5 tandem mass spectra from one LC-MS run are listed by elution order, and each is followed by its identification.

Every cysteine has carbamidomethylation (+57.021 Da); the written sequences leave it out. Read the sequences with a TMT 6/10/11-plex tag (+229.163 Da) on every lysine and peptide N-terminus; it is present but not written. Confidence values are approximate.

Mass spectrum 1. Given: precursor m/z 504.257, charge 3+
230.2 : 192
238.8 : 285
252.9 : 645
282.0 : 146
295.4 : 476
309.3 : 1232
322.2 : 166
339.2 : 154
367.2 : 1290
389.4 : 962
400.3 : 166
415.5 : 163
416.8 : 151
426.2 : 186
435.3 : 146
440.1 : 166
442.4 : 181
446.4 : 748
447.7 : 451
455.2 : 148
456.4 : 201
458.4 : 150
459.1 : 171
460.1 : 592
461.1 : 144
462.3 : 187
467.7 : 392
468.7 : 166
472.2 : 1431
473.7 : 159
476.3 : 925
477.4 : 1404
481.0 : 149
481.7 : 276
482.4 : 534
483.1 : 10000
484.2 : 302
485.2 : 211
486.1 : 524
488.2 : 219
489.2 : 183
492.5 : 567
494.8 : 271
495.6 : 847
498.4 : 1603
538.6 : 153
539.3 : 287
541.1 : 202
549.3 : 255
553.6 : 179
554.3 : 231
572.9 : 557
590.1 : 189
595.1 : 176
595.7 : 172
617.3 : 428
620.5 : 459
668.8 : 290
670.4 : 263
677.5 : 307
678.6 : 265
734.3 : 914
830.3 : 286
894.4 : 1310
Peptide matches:
* HHICNANLM[Oxidation]R, probability 99%
Peak identities:
230.2 : 192 [?]
238.8 : 285 [?]
252.9 : 645 [?]
282.0 : 146 [?]
295.4 : 476 [?]
309.3 : 1232 [b3++]
322.2 : 166 [?]
339.2 : 154 [?]
367.2 : 1290 [b1+]
389.4 : 962 [b4++]
400.3 : 166 [?]
415.5 : 163 [?]
416.8 : 151 [?]
426.2 : 186 [?]
435.3 : 146 [?]
440.1 : 166 [?]
442.4 : 181 [?]
446.4 : 748 [?]
447.7 : 451 [y7++]
455.2 : 148 [?]
456.4 : 201 [?]
458.4 : 150 [?]
459.1 : 171 [?]
460.1 : 592 [?]
461.1 : 144 [?]
462.3 : 187 [?]
467.7 : 392 [?]
468.7 : 166 [?]
472.2 : 1431 [?]
473.7 : 159 [?]
476.3 : 925 [a2+]
477.4 : 1404 [?]
481.0 : 149 [?]
481.7 : 276 [b6++]
482.4 : 534 [?]
483.1 : 10000 [?]
484.2 : 302 [?]
485.2 : 211 [?]
486.1 : 524 [?]
488.2 : 219 [?]
489.2 : 183 [?]
492.5 : 567 [?]
494.8 : 271 [?]
495.6 : 847 [?]
498.4 : 1603 [parent-H2O+++]
538.6 : 153 [?]
539.3 : 287 [?]
541.1 : 202 [?]
549.3 : 255 [y4+]
553.6 : 179 [?]
554.3 : 231 [?]
572.9 : 557 [y9++]
590.1 : 189 [?]
595.1 : 176 [?]
595.7 : 172 [?]
617.3 : 428 [b3+]
620.5 : 459 [y5+]
668.8 : 290 [b9++]
670.4 : 263 [?]
677.5 : 307 [?]
678.6 : 265 [?]
734.3 : 914 [y6+]
830.3 : 286 [?]
894.4 : 1310 [y7+]

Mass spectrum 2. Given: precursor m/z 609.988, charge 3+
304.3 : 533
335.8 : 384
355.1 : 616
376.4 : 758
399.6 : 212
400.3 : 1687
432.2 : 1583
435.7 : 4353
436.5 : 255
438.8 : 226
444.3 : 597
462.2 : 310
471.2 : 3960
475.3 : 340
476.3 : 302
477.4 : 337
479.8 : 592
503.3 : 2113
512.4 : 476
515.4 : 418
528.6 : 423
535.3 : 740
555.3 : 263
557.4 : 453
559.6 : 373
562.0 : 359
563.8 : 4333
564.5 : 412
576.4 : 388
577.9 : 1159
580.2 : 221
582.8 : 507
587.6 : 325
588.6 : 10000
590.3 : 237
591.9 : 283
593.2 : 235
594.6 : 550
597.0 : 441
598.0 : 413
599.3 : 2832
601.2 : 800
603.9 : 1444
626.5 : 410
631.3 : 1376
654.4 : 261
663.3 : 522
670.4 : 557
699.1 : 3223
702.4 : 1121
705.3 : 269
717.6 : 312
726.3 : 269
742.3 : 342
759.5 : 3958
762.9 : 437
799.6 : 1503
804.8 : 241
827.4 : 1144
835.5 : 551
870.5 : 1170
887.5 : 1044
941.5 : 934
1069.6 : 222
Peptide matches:
* QGAALEAAQGAQAQER, probability 99%
Peak identities:
304.3 : 533 [y2+]
335.8 : 384 [?]
355.1 : 616 [?]
376.4 : 758 [?]
399.6 : 212 [?]
400.3 : 1687 [b6++]
432.2 : 1583 [y3+]
435.7 : 4353 [?]
436.5 : 255 [?]
438.8 : 226 [?]
444.3 : 597 [y8++]
462.2 : 310 [?]
471.2 : 3960 [b8++]
475.3 : 340 [?]
476.3 : 302 [?]
477.4 : 337 [?]
479.8 : 592 [y9++]
503.3 : 2113 [y4+]
512.4 : 476 [?]
515.4 : 418 [y10++]
528.6 : 423 [?]
535.3 : 740 [?]
555.3 : 263 [?]
557.4 : 453 [b4+]
559.6 : 373 [?]
562.0 : 359 [?]
563.8 : 4333 [b10++]
564.5 : 412 [?]
576.4 : 388 [?]
577.9 : 1159 [?]
580.2 : 221 [?]
582.8 : 507 [?]
587.6 : 325 [?]
588.6 : 10000 [?]
590.3 : 237 [?]
591.9 : 283 [?]
593.2 : 235 [?]
594.6 : 550 [?]
597.0 : 441 [?]
598.0 : 413 [?]
599.3 : 2832 [b11++]
601.2 : 800 [?]
603.9 : 1444 [?]
626.5 : 410 [?]
631.3 : 1376 [y5+]
654.4 : 261 [?]
663.3 : 522 [?]
670.4 : 557 [b5+]
699.1 : 3223 [b13++]
702.4 : 1121 [y6+]
705.3 : 269 [?]
717.6 : 312 [?]
726.3 : 269 [?]
742.3 : 342 [?]
759.5 : 3958 [y7+]
762.9 : 437 [b14++]
799.6 : 1503 [b6+]
804.8 : 241 [?]
827.4 : 1144 [b15++]
835.5 : 551 [?]
870.5 : 1170 [b7+]
887.5 : 1044 [y8+]
941.5 : 934 [b8+]
1069.6 : 222 [b9+]

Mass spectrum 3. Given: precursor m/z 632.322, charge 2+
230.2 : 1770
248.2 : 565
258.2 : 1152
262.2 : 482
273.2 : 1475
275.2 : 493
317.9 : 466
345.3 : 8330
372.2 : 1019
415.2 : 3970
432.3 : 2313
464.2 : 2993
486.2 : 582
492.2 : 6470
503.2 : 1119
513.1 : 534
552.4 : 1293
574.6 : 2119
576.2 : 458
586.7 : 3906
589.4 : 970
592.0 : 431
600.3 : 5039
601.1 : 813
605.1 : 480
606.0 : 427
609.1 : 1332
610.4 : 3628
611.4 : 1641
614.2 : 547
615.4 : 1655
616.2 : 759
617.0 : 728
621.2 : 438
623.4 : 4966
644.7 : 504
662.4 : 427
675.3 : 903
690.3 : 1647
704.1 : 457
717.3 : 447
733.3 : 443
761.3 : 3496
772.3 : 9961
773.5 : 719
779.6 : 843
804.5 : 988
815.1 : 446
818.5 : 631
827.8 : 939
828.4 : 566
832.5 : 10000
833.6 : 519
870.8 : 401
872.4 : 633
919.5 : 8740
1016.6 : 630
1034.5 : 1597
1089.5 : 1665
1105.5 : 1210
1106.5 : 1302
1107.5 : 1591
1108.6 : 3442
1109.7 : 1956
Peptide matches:
* DFPTAAPCR, probability 99%
Peak identities:
230.2 : 1770 [?]
248.2 : 565 [?]
258.2 : 1152 [?]
262.2 : 482 [?]
273.2 : 1475 [?]
275.2 : 493 [?]
317.9 : 466 [?]
345.3 : 8330 [b1+]
372.2 : 1019 [?]
415.2 : 3970 [?]
432.3 : 2313 [y3+]
464.2 : 2993 [a2+]
486.2 : 582 [y4-NH3+]
492.2 : 6470 [b2+]
503.2 : 1119 [y4+]
513.1 : 534 [?]
552.4 : 1293 [?]
574.6 : 2119 [?]
576.2 : 458 [?]
586.7 : 3906 [?]
589.4 : 970 [b3+]
592.0 : 431 [?]
600.3 : 5039 [?]
601.1 : 813 [?]
605.1 : 480 [?]
606.0 : 427 [?]
609.1 : 1332 [?]
610.4 : 3628 [?]
611.4 : 1641 [?]
614.2 : 547 [?]
615.4 : 1655 [?]
616.2 : 759 [?]
617.0 : 728 [?]
621.2 : 438 [?]
623.4 : 4966 [parent-H2O++]
644.7 : 504 [?]
662.4 : 427 [a4+]
675.3 : 903 [y6+]
690.3 : 1647 [b4+]
704.1 : 457 [?]
717.3 : 447 [?]
733.3 : 443 [a5+]
761.3 : 3496 [b5+]
772.3 : 9961 [y7+]
773.5 : 719 [y7+ M+1]
779.6 : 843 [?]
804.5 : 988 [a6+]
815.1 : 446 [?]
818.5 : 631 [?]
827.8 : 939 [?]
828.4 : 566 [?]
832.5 : 10000 [b6+]
833.6 : 519 [b6+ M+1]
870.8 : 401 [?]
872.4 : 633 [?]
919.5 : 8740 [y8+]
1016.6 : 630 [?]
1034.5 : 1597 [?]
1089.5 : 1665 [b8+]
1105.5 : 1210 [?]
1106.5 : 1302 [?]
1107.5 : 1591 [?]
1108.6 : 3442 [?]
1109.7 : 1956 [?]

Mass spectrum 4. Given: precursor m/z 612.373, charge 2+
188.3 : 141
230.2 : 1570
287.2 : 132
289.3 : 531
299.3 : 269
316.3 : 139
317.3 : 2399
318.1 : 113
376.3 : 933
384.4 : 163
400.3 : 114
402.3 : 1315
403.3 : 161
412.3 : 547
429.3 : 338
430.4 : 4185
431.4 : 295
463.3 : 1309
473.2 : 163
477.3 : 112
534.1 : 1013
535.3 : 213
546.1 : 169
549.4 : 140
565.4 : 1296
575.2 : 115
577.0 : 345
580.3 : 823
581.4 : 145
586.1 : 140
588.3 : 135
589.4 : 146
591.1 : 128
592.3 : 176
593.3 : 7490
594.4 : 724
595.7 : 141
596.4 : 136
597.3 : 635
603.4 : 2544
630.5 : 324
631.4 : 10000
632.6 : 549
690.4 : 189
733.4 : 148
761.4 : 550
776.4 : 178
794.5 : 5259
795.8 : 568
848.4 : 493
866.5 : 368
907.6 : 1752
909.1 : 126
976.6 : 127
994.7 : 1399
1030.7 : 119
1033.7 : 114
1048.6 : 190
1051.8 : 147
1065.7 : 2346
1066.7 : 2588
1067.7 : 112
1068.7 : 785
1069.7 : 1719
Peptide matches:
* SIYPASK, probability 99%
Peak identities:
188.3 : 141 [?]
230.2 : 1570 [?]
287.2 : 132 [?]
289.3 : 531 [a1+]
299.3 : 269 [?]
316.3 : 139 [?]
317.3 : 2399 [b1+]
318.1 : 113 [?]
376.3 : 933 [y1+]
384.4 : 163 [?]
400.3 : 114 [?]
402.3 : 1315 [a2+]
403.3 : 161 [?]
412.3 : 547 [b2-H2O+]
429.3 : 338 [?]
430.4 : 4185 [b2+]
431.4 : 295 [b2+ M+1]
463.3 : 1309 [y2+]
473.2 : 163 [?]
477.3 : 112 [?]
534.1 : 1013 [?]
535.3 : 213 [?]
546.1 : 169 [?]
549.4 : 140 [?]
565.4 : 1296 [a3+]
575.2 : 115 [?]
577.0 : 345 [?]
580.3 : 823 [?]
581.4 : 145 [?]
586.1 : 140 [?]
588.3 : 135 [?]
589.4 : 146 [?]
591.1 : 128 [?]
592.3 : 176 [?]
593.3 : 7490 [b3+]
594.4 : 724 [b3+ M+1]
595.7 : 141 [?]
596.4 : 136 [?]
597.3 : 635 [?]
603.4 : 2544 [parent-H2O++]
630.5 : 324 [?]
631.4 : 10000 [y4+]
632.6 : 549 [?]
690.4 : 189 [?]
733.4 : 148 [?]
761.4 : 550 [b5+]
776.4 : 178 [?]
794.5 : 5259 [y5+]
795.8 : 568 [?]
848.4 : 493 [b6+]
866.5 : 368 [?]
907.6 : 1752 [y6+]
909.1 : 126 [?]
976.6 : 127 [?]
994.7 : 1399 [?]
1030.7 : 119 [?]
1033.7 : 114 [?]
1048.6 : 190 [?]
1051.8 : 147 [?]
1065.7 : 2346 [?]
1066.7 : 2588 [?]
1067.7 : 112 [?]
1068.7 : 785 [?]
1069.7 : 1719 [?]

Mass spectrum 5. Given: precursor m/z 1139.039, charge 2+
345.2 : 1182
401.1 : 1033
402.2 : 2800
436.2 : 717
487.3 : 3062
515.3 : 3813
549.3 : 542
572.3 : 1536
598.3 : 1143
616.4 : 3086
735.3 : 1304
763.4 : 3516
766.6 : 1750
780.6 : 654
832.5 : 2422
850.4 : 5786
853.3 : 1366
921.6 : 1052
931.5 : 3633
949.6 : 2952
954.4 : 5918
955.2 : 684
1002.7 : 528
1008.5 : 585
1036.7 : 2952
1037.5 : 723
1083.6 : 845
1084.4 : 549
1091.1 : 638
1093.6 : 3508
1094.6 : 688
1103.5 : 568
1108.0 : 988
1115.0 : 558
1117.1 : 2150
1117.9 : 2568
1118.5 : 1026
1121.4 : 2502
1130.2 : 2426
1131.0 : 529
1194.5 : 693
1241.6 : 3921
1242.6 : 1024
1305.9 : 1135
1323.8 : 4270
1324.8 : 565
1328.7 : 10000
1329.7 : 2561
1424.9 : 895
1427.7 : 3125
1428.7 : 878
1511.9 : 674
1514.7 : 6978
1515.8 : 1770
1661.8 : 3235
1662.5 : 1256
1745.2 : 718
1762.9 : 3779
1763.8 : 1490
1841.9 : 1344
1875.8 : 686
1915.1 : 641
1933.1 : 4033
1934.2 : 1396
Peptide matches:
* DGITFSVSGTETSGCITCR, probability 99%
Peak identities:
345.2 : 1182 [b1+]
401.1 : 1033 [?]
402.2 : 2800 [b2+]
436.2 : 717 [y3+]
487.3 : 3062 [a3+]
515.3 : 3813 [b3+]
549.3 : 542 [y4+]
572.3 : 1536 [?]
598.3 : 1143 [b4-H2O+]
616.4 : 3086 [b4+]
735.3 : 1304 [a5+]
763.4 : 3516 [b5+]
766.6 : 1750 [?]
780.6 : 654 [?]
832.5 : 2422 [b6-H2O+]
850.4 : 5786 [b6+]
853.3 : 1366 [y7+]
921.6 : 1052 [a7+]
931.5 : 3633 [b7-H2O+]
949.6 : 2952 [b7+]
954.4 : 5918 [y8+]
955.2 : 684 [y8+ M+1]
1002.7 : 528 [?]
1008.5 : 585 [a8+]
1036.7 : 2952 [b8+]
1037.5 : 723 [b8+ M+1]
1083.6 : 845 [y9+]
1084.4 : 549 [y9+ M+1]
1091.1 : 638 [?]
1093.6 : 3508 [b9+]
1094.6 : 688 [b9+ M+1]
1103.5 : 568 [?]
1108.0 : 988 [?]
1115.0 : 558 [?]
1117.1 : 2150 [?]
1117.9 : 2568 [?]
1118.5 : 1026 [?]
1121.4 : 2502 [?]
1130.2 : 2426 [parent-H2O++]
1131.0 : 529 [?]
1194.5 : 693 [b10+]
1241.6 : 3921 [y11+]
1242.6 : 1024 [y11+ M+1]
1305.9 : 1135 [b11-H2O+]
1323.8 : 4270 [b11+]
1324.8 : 565 [b11+ M+1]
1328.7 : 10000 [y12+]
1329.7 : 2561 [y12+ M+1]
1424.9 : 895 [b12+]
1427.7 : 3125 [y13+]
1428.7 : 878 [y13+ M+1]
1511.9 : 674 [b13+]
1514.7 : 6978 [y14+]
1515.8 : 1770 [y14+ M+1]
1661.8 : 3235 [y15+]
1662.5 : 1256 [?]
1745.2 : 718 [?]
1762.9 : 3779 [y16+]
1763.8 : 1490 [y16+ M+1]
1841.9 : 1344 [b16+]
1875.8 : 686 [?]
1915.1 : 641 [?]
1933.1 : 4033 [y18+]
1934.2 : 1396 [y18+ M+1]

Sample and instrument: Biological source: Paratrimastix pyriformis. The sample: material: cells; tmt channels: differential centrifugation subcellular fractions (LOPIT). The sample was digested using trypsin. The mass spectrometer used was Orbitrap Fusion, with CID as the fragmentation method. Fragment m/z values are accurate only to about 0.5.